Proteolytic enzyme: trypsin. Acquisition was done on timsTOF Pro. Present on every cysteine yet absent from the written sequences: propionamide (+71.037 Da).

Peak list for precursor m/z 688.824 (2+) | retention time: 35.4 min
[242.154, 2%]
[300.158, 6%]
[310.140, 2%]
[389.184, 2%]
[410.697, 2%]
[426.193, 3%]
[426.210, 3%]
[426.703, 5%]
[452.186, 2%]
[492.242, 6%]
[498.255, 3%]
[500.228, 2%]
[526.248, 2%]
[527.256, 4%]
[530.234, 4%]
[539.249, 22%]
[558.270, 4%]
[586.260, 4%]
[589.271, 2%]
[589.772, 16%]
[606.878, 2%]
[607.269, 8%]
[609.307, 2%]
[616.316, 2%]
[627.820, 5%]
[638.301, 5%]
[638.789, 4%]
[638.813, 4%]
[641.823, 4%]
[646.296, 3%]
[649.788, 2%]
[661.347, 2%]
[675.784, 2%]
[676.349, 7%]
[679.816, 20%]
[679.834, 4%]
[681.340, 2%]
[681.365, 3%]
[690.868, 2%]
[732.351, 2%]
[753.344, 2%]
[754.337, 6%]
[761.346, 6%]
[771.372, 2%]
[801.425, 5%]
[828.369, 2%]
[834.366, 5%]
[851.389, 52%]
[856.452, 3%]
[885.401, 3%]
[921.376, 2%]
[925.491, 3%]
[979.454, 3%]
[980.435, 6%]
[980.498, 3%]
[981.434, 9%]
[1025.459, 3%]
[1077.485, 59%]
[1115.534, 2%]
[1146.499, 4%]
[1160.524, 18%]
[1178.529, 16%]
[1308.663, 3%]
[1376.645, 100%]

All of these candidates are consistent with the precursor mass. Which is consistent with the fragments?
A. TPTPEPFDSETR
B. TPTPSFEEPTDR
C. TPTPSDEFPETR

Candidate A.

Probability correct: 99%
Labelled peaks: 492.242 is y4; 607.269 is y5; 754.337 is y6; 851.389 is y7; 426.193 is y7 2+; 980.435 is y8; 1077.485 is y9; 539.249 is y9 2+; 1178.529 is y10; 589.772 is y10 2+; 638.301 is y11 2+; 300.158 is b3; 526.248 is b5; 885.401 is b8; 834.366 is y7-NH3; 530.234 is y9-H2O 2+; 1160.524 is y10-H2O; 498.255 is a5; 679.816 is p-H2O 2+